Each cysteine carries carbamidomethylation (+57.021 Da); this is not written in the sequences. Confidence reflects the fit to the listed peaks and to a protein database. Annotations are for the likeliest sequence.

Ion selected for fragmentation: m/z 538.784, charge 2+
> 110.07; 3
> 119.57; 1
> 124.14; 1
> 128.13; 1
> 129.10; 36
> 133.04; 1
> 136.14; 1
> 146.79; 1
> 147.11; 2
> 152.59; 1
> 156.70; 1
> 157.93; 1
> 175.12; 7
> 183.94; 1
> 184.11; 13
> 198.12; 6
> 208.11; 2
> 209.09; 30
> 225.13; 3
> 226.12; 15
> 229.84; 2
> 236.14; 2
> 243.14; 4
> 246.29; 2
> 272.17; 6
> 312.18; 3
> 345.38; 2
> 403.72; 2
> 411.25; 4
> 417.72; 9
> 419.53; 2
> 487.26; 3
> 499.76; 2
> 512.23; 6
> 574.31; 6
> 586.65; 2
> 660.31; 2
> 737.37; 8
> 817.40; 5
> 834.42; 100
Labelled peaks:
y6: 834.42
b2-NH3: 226.12
y6++: 417.72
y5: 737.37
y1: 175.12
y4: 574.31
y6-NH3: 817.40
y3: 411.25
b2: 243.14
b2-H2O: 225.13
imm H: 110.07
int(PYYHV): 660.31
Call: NKPYYHVR - 99%
From protein: Peptide chain release factor 3 (prfC, A5FIJ7)
Neutral mass: 1075.553 Da

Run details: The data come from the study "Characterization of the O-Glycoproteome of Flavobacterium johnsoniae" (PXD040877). Taxonomy: Flavobacterium johnsoniae UW101. Recorded for this sample: strain: UW101; extract: SDS-PAGE gel bands, trypsin digest. Peptides were generated by digestion with trypsin. The experiment used Orbitrap Fusion Lumos as its mass spectrometer.